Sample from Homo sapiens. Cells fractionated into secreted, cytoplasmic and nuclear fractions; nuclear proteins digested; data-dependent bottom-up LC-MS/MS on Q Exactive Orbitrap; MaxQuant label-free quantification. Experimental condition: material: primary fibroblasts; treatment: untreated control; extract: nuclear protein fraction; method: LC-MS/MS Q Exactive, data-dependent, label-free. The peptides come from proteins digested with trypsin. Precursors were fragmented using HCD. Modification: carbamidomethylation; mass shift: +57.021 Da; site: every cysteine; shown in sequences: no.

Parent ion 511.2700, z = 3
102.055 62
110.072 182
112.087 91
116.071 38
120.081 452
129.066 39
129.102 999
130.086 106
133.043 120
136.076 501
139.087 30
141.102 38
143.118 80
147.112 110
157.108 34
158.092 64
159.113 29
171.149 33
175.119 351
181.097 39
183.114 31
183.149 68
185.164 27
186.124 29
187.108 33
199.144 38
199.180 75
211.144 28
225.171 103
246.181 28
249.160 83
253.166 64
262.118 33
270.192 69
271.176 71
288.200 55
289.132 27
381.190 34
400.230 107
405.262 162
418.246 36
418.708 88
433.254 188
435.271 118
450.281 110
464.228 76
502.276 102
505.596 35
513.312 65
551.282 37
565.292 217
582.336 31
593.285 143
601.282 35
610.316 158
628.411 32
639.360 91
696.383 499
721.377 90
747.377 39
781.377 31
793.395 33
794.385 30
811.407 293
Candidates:
1) RLYCKN[Deamidated]GGFFLR | 0.90
Modifications: deamidation on N6 | Formula: C70H106N20O17S | Calculated monoisotopic mass: 1530.7766 Da | Mass error: +7.6 ppm | Cleavages seen: 10 of 11 | Protein match: Fibroblast growth factor 2 (FGF2, P09038) | Protein's organism: Homo sapiens | Residues the ladder does not order: R1-L2
Annotated peaks:
- 112.087: Imm-R-NH3
- 120.081: Imm-F
- 133.043: Imm-C(cam)
- 136.076: Imm-Y
- 157.108: y1-H2O
- 158.092: y1-NH3
- 175.119: y1
- 253.166: b2-NH3
- 262.118: GGF internal
- 270.192: b2
- 271.176: y2-NH3
- 288.200: y2
- 289.132: CK internal
- 405.262: a3
- 418.246: y3-NH3
- 418.708: b6++
- 433.254: b3
- 435.271: y3
- 505.596: prec-NH3+++
- 565.292: a4
- 582.336: y4
- 593.285: b4
- 639.360: y5
- 696.383: y6
- 721.377: b5
- 794.385: y7-NH3
- 811.407: y7